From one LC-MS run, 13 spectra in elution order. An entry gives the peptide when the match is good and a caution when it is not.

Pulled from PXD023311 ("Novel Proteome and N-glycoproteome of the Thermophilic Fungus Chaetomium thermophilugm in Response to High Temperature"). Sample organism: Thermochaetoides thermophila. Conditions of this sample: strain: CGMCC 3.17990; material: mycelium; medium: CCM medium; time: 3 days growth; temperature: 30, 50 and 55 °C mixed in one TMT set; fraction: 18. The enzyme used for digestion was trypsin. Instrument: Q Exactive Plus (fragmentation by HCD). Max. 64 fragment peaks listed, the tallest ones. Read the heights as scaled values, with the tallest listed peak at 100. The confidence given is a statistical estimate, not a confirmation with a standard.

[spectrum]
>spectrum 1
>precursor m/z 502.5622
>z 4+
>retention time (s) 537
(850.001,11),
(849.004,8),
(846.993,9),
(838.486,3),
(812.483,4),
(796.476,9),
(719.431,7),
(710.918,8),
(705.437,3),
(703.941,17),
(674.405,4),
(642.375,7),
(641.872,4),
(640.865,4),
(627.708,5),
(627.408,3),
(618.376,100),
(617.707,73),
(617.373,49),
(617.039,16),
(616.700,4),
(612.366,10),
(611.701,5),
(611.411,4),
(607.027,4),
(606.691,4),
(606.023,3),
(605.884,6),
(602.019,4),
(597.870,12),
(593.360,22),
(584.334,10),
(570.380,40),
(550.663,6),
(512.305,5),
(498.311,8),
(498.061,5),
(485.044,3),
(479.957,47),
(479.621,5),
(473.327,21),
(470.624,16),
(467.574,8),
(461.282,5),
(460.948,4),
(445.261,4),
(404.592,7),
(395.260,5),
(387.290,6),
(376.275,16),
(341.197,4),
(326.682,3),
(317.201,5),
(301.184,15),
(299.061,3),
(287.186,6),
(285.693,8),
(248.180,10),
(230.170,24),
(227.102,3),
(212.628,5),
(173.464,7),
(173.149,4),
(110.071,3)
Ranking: {"(+229.16)-SQRPVK(+229.16)PE(+57.02)PPK(+229.16)": "55%", "another sequence or form": "45%"}
What each peak is:
* 376.275 = y1+ +K(+229.16)
* 473.327 = y2+ +P
* 570.380 = y3+ +P
* 285.693 = y3++
* 605.884 = y6++ +K(+229.16)PE(+57.02)
* 703.941 = y8++ +PV
* 317.201 = b1+ +(+229.16)-S
* 445.261 = b2+ +Q
* 301.184 = b3++ +R
* 719.431 = b8++
* 479.957 = b8+++
* 512.305 = b9+++ +P
* 584.334 = b3-NH3+
* 341.197 = b4-NH3++
* 710.918 = b8-NH3++
* 498.061 = precursor-H2O++++
* 498.311 = precursor-NH3++++
* 230.170 = tag ion

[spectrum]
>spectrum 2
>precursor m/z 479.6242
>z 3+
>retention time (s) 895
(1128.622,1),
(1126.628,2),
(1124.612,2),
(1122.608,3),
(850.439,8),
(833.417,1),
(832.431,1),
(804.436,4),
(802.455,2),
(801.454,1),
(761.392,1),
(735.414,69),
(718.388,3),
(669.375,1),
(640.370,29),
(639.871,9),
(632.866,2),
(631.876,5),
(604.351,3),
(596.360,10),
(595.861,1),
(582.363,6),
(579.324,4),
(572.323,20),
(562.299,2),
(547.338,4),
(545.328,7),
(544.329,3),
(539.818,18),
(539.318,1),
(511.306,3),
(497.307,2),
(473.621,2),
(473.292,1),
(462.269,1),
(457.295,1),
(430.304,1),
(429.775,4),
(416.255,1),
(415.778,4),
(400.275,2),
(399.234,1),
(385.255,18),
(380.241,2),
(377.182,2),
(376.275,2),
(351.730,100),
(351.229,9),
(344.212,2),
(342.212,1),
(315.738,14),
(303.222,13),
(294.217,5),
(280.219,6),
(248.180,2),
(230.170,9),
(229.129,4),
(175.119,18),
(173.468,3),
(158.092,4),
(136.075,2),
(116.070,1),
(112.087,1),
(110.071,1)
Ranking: {"(+229.16)-K(+229.16)N(+0.98)GVYGLAR": "99%"}
Molecular formula: C59[13C]8H111N15[15N]2O17
Precursor mass error: -3.1 ppm
From protein: Phosphoglucomutase (CTHT_0010310, G0S0K2)
Taxon: Chaetomium thermophilum
Order not fixed by the main ion series: none
What each peak is:
* 175.119 = y1+ +R
* 579.324 = y5+
* 735.414 = y7+ +GV
* 850.439 = y8+ +N(+0.98)
* 294.217 = b1++ +(+229.16)-K(+229.16)
* 351.730 = b2++ +N(+0.98)
* 380.241 = b3++ +G
* 429.775 = b4++ +V
* 511.306 = b5++ +Y
* 539.818 = b6++ +G
* 596.360 = b7++ +L
* 631.876 = b8++ +A
* 158.092 = y1-NH3+
* 229.129 = y2-NH3+
* 342.212 = y3-NH3+
* 399.234 = y4-NH3+
* 562.299 = y5-NH3+
* 718.388 = y7-NH3+
* 833.417 = y8-NH3+
* 473.621 = precursor-H2O+++
* 377.182 = internal GVYG
* 112.087 = immonium R-NH3
* 136.075 = immonium Y
* 230.170 = tag ion

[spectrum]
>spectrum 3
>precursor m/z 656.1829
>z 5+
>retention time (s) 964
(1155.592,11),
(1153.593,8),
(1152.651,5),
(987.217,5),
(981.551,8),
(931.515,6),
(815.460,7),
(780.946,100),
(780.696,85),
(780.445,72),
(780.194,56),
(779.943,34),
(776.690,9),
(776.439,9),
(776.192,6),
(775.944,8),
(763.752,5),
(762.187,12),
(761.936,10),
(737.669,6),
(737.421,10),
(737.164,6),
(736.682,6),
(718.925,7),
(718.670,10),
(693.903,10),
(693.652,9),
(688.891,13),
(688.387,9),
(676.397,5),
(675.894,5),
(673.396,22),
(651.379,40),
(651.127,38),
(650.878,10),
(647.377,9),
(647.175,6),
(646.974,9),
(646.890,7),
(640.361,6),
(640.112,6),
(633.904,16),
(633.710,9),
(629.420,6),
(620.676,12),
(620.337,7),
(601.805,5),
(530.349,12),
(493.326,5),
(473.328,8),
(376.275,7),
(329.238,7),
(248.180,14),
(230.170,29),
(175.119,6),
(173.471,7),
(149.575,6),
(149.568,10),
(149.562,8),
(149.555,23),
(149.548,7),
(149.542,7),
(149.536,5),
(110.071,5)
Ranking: {"(+229.16)-VAVEK(+229.16)PQSEK(+229.16)DTK(+229.16)EDVAVATGR with an M+3 precursor": "35%", "another sequence or form": "65%"}
What each peak is:
* 175.119 = y1+ +R
* 673.396 = y7+
* 688.387 = y11++
* 763.752 = y17+++
* 329.238 = b1+ +(+229.16)-V
* 493.326 = b5++
* 633.710 = b11+++
* 230.170 = tag ion
* 688.891 = y11++ iso1

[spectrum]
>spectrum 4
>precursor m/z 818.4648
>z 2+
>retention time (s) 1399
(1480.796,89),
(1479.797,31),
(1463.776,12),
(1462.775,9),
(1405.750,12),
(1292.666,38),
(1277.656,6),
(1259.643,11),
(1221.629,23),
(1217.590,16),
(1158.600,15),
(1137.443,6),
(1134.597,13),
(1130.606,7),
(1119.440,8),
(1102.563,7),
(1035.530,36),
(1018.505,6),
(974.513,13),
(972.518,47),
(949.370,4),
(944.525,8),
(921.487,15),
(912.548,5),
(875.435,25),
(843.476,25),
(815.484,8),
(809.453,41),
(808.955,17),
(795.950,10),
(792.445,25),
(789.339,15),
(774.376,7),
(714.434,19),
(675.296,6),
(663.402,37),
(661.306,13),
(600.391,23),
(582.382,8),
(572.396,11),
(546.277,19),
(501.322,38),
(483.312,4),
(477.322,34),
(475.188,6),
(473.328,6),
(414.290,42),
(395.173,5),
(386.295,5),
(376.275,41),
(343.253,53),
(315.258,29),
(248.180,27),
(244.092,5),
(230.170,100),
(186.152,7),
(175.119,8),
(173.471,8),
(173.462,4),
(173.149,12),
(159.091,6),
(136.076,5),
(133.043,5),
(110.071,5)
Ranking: {"(+229.16)-LASVNEEWTK(+229.16) with an M+1 precursor": "99%"}
Molecular formula: C68[13C]8H121N15[15N]2O22
From protein: Short chain dehydrogenase-like protein (CTHT_0014840, G0S1U4)
Taxon: Chaetomium thermophilum
Order not fixed by the main ion series: none
What each peak is:
* 376.275 = y1+ +K(+229.16)
* 477.322 = y2+ +T
* 663.402 = y3+ +W
* 792.445 = y4+ +E
* 921.487 = y5+ +E
* 1035.530 = y6+ +N
* 1134.597 = y7+ +V
* 1221.629 = y8+ +S
* 1292.666 = y9+ +A
* 343.253 = b1+ +(+229.16)-L
* 414.290 = b2+ +A
* 501.322 = b3+ +S
* 600.391 = b4+ +V
* 714.434 = b5+ +N
* 843.476 = b6+ +E
* 972.518 = b7+ +E
* 1158.600 = b8+ +W
* 1259.643 = b9+ +T
* 1018.505 = y6-NH3+
* 483.312 = b3-H2O+
* 582.382 = b4-H2O+
* 315.258 = a1+
* 386.295 = a2+
* 473.328 = a3+
* 572.396 = a4+
* 815.484 = a6+
* 944.525 = a7+
* 1130.606 = a8+
* 808.955 = precursor-H2O++
* 809.453 = precursor-NH3++
* 244.092 = internal NE
* 159.091 = immonium W
* 230.170 = tag ion

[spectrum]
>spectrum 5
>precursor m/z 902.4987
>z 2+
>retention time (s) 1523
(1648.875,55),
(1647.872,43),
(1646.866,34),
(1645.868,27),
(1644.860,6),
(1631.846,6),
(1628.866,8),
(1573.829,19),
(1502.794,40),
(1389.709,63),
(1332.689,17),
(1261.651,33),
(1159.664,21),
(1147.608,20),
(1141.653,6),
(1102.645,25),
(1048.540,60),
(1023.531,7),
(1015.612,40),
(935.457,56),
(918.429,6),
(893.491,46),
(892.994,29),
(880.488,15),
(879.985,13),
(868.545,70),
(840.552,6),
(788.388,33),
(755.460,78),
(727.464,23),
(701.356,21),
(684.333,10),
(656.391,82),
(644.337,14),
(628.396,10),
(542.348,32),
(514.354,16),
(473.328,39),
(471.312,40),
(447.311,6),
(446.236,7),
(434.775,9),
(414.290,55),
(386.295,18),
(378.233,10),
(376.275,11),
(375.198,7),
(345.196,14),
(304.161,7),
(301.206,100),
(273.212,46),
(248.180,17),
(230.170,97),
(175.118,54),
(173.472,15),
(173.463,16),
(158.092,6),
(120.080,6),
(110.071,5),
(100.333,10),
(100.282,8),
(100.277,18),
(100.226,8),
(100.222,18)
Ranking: {"(+229.16)-ALGANVIFSGPTAAER with an M+1 precursor": "99%"}
Molecular formula: C77[13C]4H132N21[15N]O24
From protein: Threo-3-hydroxyaspartate ammonia-lyase-like protein (CTHT_0051690, G0SDG4)
Taxon: Chaetomium thermophilum
Order not fixed by the main ion series: P11-T12
What each peak is:
* 175.118 = y1+ +R
* 304.161 = y2+ +E
* 375.198 = y3+ +A
* 446.236 = y4+ +A
* 644.337 = y6+ +PT
* 701.356 = y7+ +G
* 788.388 = y8+ +S
* 935.457 = y9+ +F
* 1048.540 = y10+ +I
* 1147.608 = y11+ +V
* 1261.651 = y12+ +N
* 1332.689 = y13+ +A
* 1389.709 = y14+ +G
* 1502.794 = y15+ +L
* 301.206 = b1+ +(+229.16)-A
* 414.290 = b2+ +L
* 471.312 = b3+ +G
* 542.348 = b4+ +A
* 656.391 = b5+ +N
* 755.460 = b6+ +V
* 868.545 = b7+ +I
* 1015.612 = b8+ +F
* 1102.645 = b9+ +S
* 1159.664 = b10+ +G
* 158.092 = y1-NH3+
* 684.333 = y7-NH3+
* 918.429 = y9-NH3+
* 1141.653 = b10-H2O+
* 273.212 = a1+
* 386.295 = a2+
* 514.354 = a4+
* 628.396 = a5+
* 727.464 = a6+
* 840.552 = a7+
* 892.994 = precursor-H2O++
* 893.491 = precursor-NH3++
* 120.080 = immonium F
* 230.170 = tag ion

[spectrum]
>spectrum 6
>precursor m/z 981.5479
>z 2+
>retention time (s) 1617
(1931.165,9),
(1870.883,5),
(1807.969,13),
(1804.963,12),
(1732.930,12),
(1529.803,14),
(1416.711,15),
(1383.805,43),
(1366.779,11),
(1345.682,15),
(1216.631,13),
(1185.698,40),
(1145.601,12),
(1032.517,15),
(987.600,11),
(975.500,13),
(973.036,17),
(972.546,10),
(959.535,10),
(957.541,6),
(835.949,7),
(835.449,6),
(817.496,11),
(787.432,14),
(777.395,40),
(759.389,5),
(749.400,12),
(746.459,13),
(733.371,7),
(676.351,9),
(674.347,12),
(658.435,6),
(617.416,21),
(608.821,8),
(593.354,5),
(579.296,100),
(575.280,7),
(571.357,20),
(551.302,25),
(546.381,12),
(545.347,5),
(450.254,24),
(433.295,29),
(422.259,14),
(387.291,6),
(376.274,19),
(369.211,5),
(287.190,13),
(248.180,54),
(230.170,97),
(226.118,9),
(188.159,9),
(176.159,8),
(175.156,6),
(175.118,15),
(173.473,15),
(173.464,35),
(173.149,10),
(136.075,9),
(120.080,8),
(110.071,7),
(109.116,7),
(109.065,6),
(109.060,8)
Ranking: unassigned

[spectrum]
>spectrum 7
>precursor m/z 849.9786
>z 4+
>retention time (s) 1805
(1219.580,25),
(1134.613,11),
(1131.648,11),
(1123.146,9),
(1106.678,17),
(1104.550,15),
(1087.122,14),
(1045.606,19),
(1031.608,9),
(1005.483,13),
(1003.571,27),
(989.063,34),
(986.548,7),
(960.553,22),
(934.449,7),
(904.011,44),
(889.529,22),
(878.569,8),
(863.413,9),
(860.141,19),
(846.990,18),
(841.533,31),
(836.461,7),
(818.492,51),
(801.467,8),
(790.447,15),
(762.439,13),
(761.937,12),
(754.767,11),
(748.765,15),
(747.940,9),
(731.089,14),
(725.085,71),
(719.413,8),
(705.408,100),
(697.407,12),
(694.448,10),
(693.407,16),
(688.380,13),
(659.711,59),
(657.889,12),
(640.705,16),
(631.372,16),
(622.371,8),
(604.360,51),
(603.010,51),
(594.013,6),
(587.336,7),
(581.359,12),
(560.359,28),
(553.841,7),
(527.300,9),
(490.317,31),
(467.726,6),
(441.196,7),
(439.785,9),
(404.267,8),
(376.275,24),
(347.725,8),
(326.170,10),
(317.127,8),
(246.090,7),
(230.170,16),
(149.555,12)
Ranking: {"(+229.16)-TIHILAIDHAAHGLNIGLTAMNALTNNK(+229.16) with an M+1 precursor": "99%"}
Molecular formula: C144[13C]8H253N41[15N]2O42S
From protein: Uncharacterized protein (CTHT_0068470, G0SH28)
Taxon: Chaetomium thermophilum
Order not fixed by the main ion series: T1-H3, I7-D8
What each peak is:
* 376.275 = y1+ +K(+229.16)
* 490.317 = y2+ +N
* 604.360 = y3+ +N
* 705.408 = y4+ +T
* 818.492 = y5+ +L
* 889.529 = y6+ +A
* 1003.571 = y7+ +N
* 1134.613 = y8+ +M
* 581.359 = b3+ +(+229.16)-TIH
* 694.448 = b4+ +I
* 347.725 = b4++
* 404.267 = b5++ +L
* 878.569 = b6+ +A
* 439.785 = b6++
* 1106.678 = b8+ +ID
* 553.841 = b8++
* 622.371 = b9++ +H
* 657.889 = b10++ +A
* 693.407 = b11++ +A
* 761.937 = b12++ +H
* 790.447 = b13++ +G
* 527.300 = b13+++
* 846.990 = b14++ +L
* 904.011 = b15++ +N
* 603.010 = b15+++
* 960.553 = b16++ +I
* 640.705 = b16+++
* 989.063 = b17++ +G
* 659.711 = b17+++
* 1045.606 = b18++ +L
* 697.407 = b18+++
* 731.089 = b19+++ +T
* 1131.648 = b20++ +A
* 754.767 = b20+++
* 836.461 = b22+++ +MN
* 860.141 = b23+++ +A
* 587.336 = y3-NH3+
* 688.380 = y4-NH3+
* 801.467 = y5-NH3+
* 986.548 = y7-NH3+
* 1087.122 = b19-H2O++
* 246.090 = internal MN
* 317.127 = internal AMN
* 230.170 = tag ion
* 762.439 = b12++ iso1

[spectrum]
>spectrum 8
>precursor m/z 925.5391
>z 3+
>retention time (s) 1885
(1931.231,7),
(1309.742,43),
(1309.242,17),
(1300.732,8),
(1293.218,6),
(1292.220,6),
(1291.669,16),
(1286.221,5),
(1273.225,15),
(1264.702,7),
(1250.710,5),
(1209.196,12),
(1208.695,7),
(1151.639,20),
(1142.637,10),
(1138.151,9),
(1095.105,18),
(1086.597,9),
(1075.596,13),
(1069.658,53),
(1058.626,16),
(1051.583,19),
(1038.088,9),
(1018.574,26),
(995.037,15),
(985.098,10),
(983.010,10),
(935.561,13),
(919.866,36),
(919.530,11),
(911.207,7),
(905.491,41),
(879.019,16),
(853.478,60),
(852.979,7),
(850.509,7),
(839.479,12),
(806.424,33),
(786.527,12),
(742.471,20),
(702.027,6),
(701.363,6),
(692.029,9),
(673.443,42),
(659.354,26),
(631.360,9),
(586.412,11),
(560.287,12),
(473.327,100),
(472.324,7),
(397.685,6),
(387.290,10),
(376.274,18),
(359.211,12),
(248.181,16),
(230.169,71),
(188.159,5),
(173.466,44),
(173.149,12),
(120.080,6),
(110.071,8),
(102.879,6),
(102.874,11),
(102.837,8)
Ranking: {"(+229.16)-ESNVFVIGSE(+57.02)K(+229.16)PWISLPK(+229.16)": "75%", "another sequence or form": "25%"}
What each peak is:
* 376.274 = y1+ +K(+229.16)
* 473.327 = y2+ +P
* 586.412 = y3+ +L
* 673.443 = y4+ +S
* 786.527 = y5+ +I
* 1069.658 = y7+ +PW
* 850.509 = y10++ +SE(+57.02)K(+229.16)
* 879.019 = y11++ +G
* 935.561 = y12++ +I
* 985.098 = y13++ +V
* 1058.626 = y14++ +F
* 1208.695 = y17++ +SNV
* 359.211 = b1+ +(+229.16)-E
* 560.287 = b3+ +SN
* 659.354 = b4+ +V
* 806.424 = b5+ +F
* 905.491 = b6+ +V
* 1018.574 = b7+ +I
* 1075.596 = b8+ +G
* 853.478 = b11++ +SE(+57.02)K(+229.16)
* 995.037 = b13++ +PW
* 1051.583 = b14++ +I
* 1095.105 = b15++ +S
* 1151.639 = b16++ +L
* 1086.597 = b15-NH3++
* 1142.637 = b16-H2O++
* 631.360 = a4+
* 919.530 = precursor-H2O+++
* 919.866 = precursor-NH3+++
* 120.080 = immonium F
* 230.169 = tag ion
* 1209.196 = y17++ iso1

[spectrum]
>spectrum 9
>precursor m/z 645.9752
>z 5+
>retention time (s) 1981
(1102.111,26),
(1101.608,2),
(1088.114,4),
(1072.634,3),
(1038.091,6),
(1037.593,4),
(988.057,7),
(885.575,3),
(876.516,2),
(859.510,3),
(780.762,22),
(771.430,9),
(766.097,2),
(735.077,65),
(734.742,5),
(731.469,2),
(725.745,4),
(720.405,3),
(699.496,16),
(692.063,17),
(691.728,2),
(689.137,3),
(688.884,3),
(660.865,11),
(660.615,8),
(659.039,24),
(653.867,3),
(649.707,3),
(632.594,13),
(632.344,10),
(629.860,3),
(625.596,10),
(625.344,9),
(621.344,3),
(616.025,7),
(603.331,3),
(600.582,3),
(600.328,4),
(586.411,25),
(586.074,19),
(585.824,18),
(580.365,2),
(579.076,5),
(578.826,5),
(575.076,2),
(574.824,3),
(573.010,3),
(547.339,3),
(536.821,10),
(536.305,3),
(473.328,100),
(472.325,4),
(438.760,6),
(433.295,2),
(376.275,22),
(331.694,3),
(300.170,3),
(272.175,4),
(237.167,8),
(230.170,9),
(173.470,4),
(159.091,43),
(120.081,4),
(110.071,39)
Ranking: {"(+229.16)-RFELTPVWTK(+229.16)EEVEHWLLPK(+229.16) with an M+1 precursor": "99%"}
Molecular formula: C145[13C]12H241N32[15N]3O37
From protein: Glycylpeptide N-tetradecanoyltransferase (CTHT_0018070, G0S2Q3)
Taxon: Chaetomium thermophilum
Order not fixed by the main ion series: R1-E3, L4-T5, P6-V7, T9-K10
What each peak is:
* 376.275 = y1+ +K(+229.16)
* 473.328 = y2+ +P
* 237.167 = y2++
* 586.411 = y3+ +L
* 699.496 = y4+ +L
* 885.575 = y5+ +W
* 331.694 = b3++ +(+229.16)-RFE
* 876.516 = b5+ +LT
* 438.760 = b5++
* 1072.634 = b7+ +PV
* 536.821 = b7++
* 629.860 = b8++ +W
* 573.010 = b10+++ +TK(+229.16)
* 616.025 = b11+++ +E
* 988.057 = b12++ +E
* 659.039 = b12+++
* 1037.593 = b13++ +V
* 692.063 = b13+++
* 1102.111 = b14++ +E
* 735.077 = b14+++
* 780.762 = b15+++ +H
* 621.344 = b8-NH3++
* 272.175 = internal WL-CO
* 300.170 = internal WL
* 110.071 = immonium H
* 120.081 = immonium F
* 159.091 = immonium W
* 230.170 = tag ion
* 1038.091 = b13++ iso1

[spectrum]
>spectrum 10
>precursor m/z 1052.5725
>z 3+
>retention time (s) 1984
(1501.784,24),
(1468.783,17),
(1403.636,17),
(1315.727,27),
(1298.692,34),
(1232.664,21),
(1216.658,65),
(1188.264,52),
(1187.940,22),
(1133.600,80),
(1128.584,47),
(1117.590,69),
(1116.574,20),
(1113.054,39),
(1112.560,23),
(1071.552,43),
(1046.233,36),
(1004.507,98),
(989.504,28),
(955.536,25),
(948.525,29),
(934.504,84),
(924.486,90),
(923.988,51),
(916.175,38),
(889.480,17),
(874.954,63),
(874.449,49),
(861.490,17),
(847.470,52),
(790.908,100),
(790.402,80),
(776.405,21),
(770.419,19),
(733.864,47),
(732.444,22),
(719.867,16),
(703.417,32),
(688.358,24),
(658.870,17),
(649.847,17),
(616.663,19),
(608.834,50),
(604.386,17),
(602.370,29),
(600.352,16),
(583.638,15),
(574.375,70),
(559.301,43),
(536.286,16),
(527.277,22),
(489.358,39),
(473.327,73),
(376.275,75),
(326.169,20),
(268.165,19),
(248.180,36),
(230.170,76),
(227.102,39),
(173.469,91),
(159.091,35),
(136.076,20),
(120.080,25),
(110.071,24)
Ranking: {"(+229.16)-TGTLTGEDLVVEGIAGLGLGHSGTDTPK(+229.16) with an M+2 precursor": "99%"}
Molecular formula: C131[13C]8H231N33[15N]2O47
From protein: Cation-transporting ATPase-like protein (CTHT_0032200, G0S4Z4)
Taxon: Chaetomium thermophilum
Order not fixed by the main ion series: T1-L4, G6-E7, E12-G13, G16-L17, G18-L19, G23-D25
What each peak is:
* 376.275 = y1+ +K(+229.16)
* 473.327 = y2+ +P
* 574.375 = y3+ +T
* 847.470 = y6+ +GTD
* 934.504 = y7+ +S
* 1071.552 = y8+ +H
* 536.286 = y8++
* 1128.584 = y9+ +G
* 1298.692 = y11+ +GL
* 649.847 = y11++
* 1468.783 = y13+ +GL
* 770.419 = y14++ +A
* 602.370 = b4+
* 703.417 = b5+ +T
* 889.480 = b7+ +GE
* 1004.507 = b8+ +D
* 1117.590 = b9+ +L
* 1216.658 = b10+ +V
* 1315.727 = b11+ +V
* 1501.784 = b13+ +EG
* 527.277 = y8-H2O++
* 861.490 = a7+
* 1046.233 = precursor-NH3+++
* 110.071 = immonium H
* 230.170 = tag ion

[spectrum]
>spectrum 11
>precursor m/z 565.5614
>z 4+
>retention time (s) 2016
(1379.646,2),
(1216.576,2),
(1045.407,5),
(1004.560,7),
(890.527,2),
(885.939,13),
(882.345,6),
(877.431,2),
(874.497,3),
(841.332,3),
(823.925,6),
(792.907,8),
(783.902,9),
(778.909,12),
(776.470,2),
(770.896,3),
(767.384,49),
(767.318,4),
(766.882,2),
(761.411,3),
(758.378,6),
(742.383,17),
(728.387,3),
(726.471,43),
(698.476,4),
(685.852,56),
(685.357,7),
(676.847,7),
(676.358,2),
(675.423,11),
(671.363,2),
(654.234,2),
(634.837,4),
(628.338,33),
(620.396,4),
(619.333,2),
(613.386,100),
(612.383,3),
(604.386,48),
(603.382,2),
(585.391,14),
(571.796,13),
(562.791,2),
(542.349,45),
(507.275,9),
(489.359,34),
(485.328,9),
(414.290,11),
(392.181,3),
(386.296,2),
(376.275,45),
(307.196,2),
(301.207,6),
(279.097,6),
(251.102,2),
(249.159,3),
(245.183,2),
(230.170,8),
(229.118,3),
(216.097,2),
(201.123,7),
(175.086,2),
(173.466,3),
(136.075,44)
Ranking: {"(+229.16)-AIAGALYDLETNTADLK(+229.16) and a sodium ion in place of a proton (+21.982 Da), position not fixed by the fragments": "90%"}
From protein: 40S ribosomal protein S7 (CTHT_0021240, G0S8C4)
Taxon: Chaetomium thermophilum
What each peak is:
* 376.275 = y1+ +K(+229.16)
* 489.359 = y2+ +L
* 245.183 = y2++
* 604.386 = y3+ +D
* 675.423 = y4+ +A
* 776.470 = y5+ +T
* 571.796 = y8++ +E(+21.98)TN
* 628.338 = y9++ +L
* 685.852 = y10++ +D
* 767.384 = y11++ +Y
* 823.925 = y12++ +L
* 301.207 = b1+ +(+229.16)-A
* 414.290 = b2+ +I
* 485.328 = b3+ +A
* 542.349 = b4+ +G
* 613.386 = b5+ +A
* 726.471 = b6+ +L
* 1004.560 = b8+ +YD
* 562.791 = y8-H2O++
* 619.333 = y9-H2O++
* 676.847 = y10-H2O++
* 758.378 = y11-H2O++
* 386.296 = a2+
* 585.391 = a5+
* 698.476 = a6+
* 201.123 = internal DL-CO
* 216.097 = internal TN
* 229.118 = internal DL
* 251.102 = internal YD-CO
* 279.097 = internal YD
* 392.181 = internal LYD
* 136.075 = immonium Y
* 230.170 = tag ion

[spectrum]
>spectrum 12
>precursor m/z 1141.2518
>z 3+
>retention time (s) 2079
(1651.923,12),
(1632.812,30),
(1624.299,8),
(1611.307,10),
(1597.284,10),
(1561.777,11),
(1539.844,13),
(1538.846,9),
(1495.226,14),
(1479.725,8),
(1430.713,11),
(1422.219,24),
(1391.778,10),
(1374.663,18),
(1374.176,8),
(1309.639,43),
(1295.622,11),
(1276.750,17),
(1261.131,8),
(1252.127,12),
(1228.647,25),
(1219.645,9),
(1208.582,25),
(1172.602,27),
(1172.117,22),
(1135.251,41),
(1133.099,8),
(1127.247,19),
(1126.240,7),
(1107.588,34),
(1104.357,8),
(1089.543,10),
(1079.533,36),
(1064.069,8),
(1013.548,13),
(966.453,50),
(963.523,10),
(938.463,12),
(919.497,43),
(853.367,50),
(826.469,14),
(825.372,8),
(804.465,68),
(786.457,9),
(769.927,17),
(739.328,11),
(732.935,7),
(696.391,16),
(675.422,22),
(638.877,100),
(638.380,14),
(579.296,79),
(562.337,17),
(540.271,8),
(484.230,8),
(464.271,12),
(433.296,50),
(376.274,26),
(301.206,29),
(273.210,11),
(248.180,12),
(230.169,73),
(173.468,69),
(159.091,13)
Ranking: {"(+229.16)-AYDC(+57.02)NIIESTTSWLFDK(+229.16)N(+0.98)EIEGK(+229.16)": "99%"}
Molecular formula: C144[13C]12H240N31[15N]3O49S
Precursor mass error: -0.9 ppm
From protein: Putative curved DNA-binding protein (CTHT_0023380, G0S4S7)
Taxon: Chaetomium thermophilum
Order not fixed by the main ion series: T11-W13
What each peak is:
* 376.274 = y1+ +K(+229.16)
* 433.296 = y2+ +G
* 562.337 = y3+ +E
* 675.422 = y4+ +I
* 804.465 = y5+ +E
* 919.497 = y6+ +N(+0.98)
* 1276.750 = y7+ +K(+229.16)
* 638.877 = y7++
* 1391.778 = y8+ +D
* 696.391 = y8++
* 1538.846 = y9+ +F
* 769.927 = y9++
* 1651.923 = y10+ +L
* 826.469 = y10++
* 1013.548 = y13++ +TSW
* 1064.069 = y14++ +T
* 1107.588 = y15++ +S
* 1172.117 = y16++ +E
* 1228.647 = y17++ +I
* 1422.219 = y20++ +C(+57.02)NI
* 1479.725 = y21++ +D
* 301.206 = b1+ +(+229.16)-A
* 464.271 = b2+ +Y
* 579.296 = b3+ +D
* 739.328 = b4+ +C(+57.02)
* 853.367 = b5+ +N
* 966.453 = b6+ +I
* 1079.533 = b7+ +I
* 1208.582 = b8+ +E
* 1295.622 = b9+ +S
* 1252.127 = b17++
* 1309.639 = b18++ +N(+0.98)
* 1374.176 = b19++ +E
* 1430.713 = b20++ +I
* 1495.226 = b21++ +E
* 786.457 = y5-H2O+
* 1219.645 = y17-H2O++
* 273.210 = a1+
* 825.372 = a5+
* 938.463 = a6+
* 1135.251 = precursor-H2O+++
* 159.091 = immonium W
* 230.169 = tag ion
* 1539.844 = y9+ iso1

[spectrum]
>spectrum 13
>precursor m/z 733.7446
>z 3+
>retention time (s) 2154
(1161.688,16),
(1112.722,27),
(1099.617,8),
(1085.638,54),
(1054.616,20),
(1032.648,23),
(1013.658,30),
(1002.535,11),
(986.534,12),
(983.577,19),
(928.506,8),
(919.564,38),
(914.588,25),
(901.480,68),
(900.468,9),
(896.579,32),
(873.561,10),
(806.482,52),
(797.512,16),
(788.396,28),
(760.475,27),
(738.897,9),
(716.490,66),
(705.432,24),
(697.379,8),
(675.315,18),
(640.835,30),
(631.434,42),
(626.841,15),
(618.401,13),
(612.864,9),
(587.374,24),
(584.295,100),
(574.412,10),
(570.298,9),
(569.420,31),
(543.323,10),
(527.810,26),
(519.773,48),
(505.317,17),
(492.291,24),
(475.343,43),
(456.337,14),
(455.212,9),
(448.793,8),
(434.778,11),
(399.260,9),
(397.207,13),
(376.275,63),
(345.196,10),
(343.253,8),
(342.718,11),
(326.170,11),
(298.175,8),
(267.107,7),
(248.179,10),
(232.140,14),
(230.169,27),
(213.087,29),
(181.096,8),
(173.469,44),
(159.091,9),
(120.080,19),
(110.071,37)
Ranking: {"(+229.16)-N(+0.98)NTDLLHEIITSLEK(+229.16)": "90%", "(+229.16)-NN(+0.98)TDLLHEIITSLEK(+229.16)": "5%"}
Same sequence; the site is what is uncertain.
Molecular formula: C91[13C]8H165N21[15N]2O32
Precursor mass error: -3.7 ppm
From protein: Putative ankyrin repeat protein (CTHT_0015010, G0S1V9)
Taxon: Chaetomium thermophilum
Order not fixed by the main ion series: N2-D4
What each peak is, assuming the first:
* 376.275 = y1+ +K(+229.16)
* 505.317 = y2+ +E
* 618.401 = y3+ +L
* 705.432 = y4+ +S
* 806.482 = y5+ +T
* 919.564 = y6+ +I
* 1032.648 = y7+ +I
* 1161.688 = y8+ +E
* 345.196 = b1+ +(+229.16)-N(+0.98)
* 675.315 = b4+ +NTD
* 788.396 = b5+ +L
* 901.480 = b6+ +L
* 519.773 = b7++ +H
* 584.295 = b8++ +E
* 640.835 = b9++ +I
* 697.379 = b10++ +I
* 738.897 = b11-H2O++
* 267.107 = internal HE
* 110.071 = immonium H
* 230.169 = tag ion